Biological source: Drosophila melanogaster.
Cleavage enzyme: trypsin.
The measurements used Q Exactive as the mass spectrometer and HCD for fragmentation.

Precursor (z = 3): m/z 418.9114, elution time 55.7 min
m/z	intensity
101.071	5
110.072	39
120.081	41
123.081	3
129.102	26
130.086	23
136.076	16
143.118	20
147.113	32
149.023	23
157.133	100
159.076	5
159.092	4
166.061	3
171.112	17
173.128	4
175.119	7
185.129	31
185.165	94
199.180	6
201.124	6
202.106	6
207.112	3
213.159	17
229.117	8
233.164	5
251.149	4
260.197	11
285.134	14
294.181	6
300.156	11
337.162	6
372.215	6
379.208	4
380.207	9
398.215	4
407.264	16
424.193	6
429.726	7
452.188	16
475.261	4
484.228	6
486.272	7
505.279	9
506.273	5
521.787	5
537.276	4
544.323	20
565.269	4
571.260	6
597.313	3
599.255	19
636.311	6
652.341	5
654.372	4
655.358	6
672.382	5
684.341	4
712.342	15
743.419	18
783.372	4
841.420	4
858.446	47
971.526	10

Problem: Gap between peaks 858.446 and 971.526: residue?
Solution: The residue matching the gap of 113.080 is leucine or isoleucine (L/I), residue mass 113.084.

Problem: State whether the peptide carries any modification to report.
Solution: Reportable modification: yes; deamidation on N5.

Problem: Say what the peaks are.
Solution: Q immonium = 101.07, H immonium = 110.07, F immonium = 120.08, y1-H2O+ = 129.10, y1-NH3+ = 130.09, int VA-CO = 143.12, y1+ = 147.11, int AL-CO = 157.13, int VA = 171.11, int AL = 185.13, a2+ = 185.17, int LN[Deamidated]-CO = 201.12, b2+ = 213.16, int LN[Deamidated] = 229.12, y2+ = 260.20, int HF = 285.13, int ALN[Deamidated] = 300.16, int AQH = 337.16, y6++ = 372.22, int HFL = 398.22, y3+ = 407.26, y7++ = 429.73, int N[Deamidated]AQH = 452.19, int AQHF = 484.23, y8++ = 486.27, y9++ = 521.79, y4+ = 544.32, y5-NH3+ = 655.36, y5+ = 672.38, y6+ = 743.42, y7-NH3+ = 841.42, y7+ = 858.45, y8+ = 971.53

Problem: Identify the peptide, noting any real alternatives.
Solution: IVALN[Deamidated]AQHFLK, high, 99%

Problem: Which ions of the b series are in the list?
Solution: b2.

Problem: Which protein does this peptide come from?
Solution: rRNA 2'-O-methyltransferase fibrillarin (Fib, Q9W1V3), residues 270 to 280.